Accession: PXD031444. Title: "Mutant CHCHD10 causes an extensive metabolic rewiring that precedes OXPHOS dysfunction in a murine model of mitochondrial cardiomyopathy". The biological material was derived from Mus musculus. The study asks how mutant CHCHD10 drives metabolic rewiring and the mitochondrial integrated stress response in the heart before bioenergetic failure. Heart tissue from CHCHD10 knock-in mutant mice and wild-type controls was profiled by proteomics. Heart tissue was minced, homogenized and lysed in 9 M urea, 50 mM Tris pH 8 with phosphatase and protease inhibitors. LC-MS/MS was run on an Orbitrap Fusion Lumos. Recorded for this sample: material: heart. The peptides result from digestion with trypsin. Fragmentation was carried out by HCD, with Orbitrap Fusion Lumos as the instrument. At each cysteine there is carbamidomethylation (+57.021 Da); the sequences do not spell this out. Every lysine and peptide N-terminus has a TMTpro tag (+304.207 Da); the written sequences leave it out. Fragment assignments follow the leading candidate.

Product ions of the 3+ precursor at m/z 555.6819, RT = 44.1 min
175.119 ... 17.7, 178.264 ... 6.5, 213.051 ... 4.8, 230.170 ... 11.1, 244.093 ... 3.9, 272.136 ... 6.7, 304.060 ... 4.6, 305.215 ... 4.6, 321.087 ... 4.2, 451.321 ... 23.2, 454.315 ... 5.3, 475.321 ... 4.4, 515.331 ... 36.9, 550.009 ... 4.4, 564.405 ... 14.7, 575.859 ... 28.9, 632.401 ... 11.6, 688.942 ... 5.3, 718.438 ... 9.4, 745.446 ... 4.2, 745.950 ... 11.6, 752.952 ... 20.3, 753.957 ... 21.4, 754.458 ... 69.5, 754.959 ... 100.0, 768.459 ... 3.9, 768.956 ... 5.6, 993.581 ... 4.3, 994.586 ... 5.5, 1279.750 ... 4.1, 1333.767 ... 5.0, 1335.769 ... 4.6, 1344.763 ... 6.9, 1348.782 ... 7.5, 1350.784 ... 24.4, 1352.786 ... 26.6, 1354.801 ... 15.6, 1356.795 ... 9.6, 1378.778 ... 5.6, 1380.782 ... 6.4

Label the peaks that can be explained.
- y1, 175.119
- y4, 515.331
- b2, 475.321
- b3^2, 454.315
- b5^2, 575.859
- b6^2, 632.401
- b7^2, 688.942
- y2-NH3, 272.136
- precursor-NH3^3, 550.009
- intact tag, 305.215

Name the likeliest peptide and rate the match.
{"GIKQDLINR": "99%"}

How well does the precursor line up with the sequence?
The mass error is +0.5 ppm, as the calculated m/z is 555.6816.